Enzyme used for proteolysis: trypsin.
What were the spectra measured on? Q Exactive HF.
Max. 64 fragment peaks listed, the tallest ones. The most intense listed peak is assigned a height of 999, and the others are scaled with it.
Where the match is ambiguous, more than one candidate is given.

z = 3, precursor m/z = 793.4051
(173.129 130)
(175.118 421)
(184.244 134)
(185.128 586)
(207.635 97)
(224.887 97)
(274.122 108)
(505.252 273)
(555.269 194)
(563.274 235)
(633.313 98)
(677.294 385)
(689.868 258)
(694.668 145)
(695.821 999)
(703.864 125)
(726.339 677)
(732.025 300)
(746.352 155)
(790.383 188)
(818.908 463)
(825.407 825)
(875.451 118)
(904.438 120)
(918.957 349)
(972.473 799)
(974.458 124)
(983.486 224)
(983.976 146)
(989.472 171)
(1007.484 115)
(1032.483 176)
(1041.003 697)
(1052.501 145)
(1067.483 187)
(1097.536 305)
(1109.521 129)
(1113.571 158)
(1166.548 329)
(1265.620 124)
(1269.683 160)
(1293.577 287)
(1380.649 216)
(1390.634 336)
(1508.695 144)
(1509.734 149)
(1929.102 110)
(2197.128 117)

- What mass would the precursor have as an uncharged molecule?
  2377.193 Da, where the mass equals 3 times (m/z − 1.00728).

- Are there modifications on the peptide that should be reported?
  Modifications to report: none.

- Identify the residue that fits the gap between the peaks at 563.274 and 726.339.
  A residue mass of 163.063, that of tyrosine (Y), matches the observed gap of 163.065.

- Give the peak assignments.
  y1: 175.118
y5: 563.274
y6: 726.339
y7: 825.407
y8: 972.473
y9: 1109.521
y9²⁺: 555.269
y10: 1166.548
y11: 1265.620
y11²⁺: 633.313
y12: 1380.649
y13: 1508.695
y14²⁺: 818.908
y15²⁺: 875.451
y16²⁺: 918.957
y17²⁺: 983.486
y18²⁺: 1041.003
y19²⁺: 1097.536
y19³⁺: 732.025
b2: 185.128
b10: 1113.571
b13²⁺: 703.864
y13-NH3²⁺: 746.352
y18-NH3²⁺: 1032.483

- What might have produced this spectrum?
  ALIDESIKQDVGHFVYSSVDR [secure]
Probably mixed in: WKNAVDFQPPEYNIGDWSGR [z=3] - y4 505.252, y6 677.294, y7 790.383, b8 989.472, y9 1067.483, y11 1293.577, y12 1390.634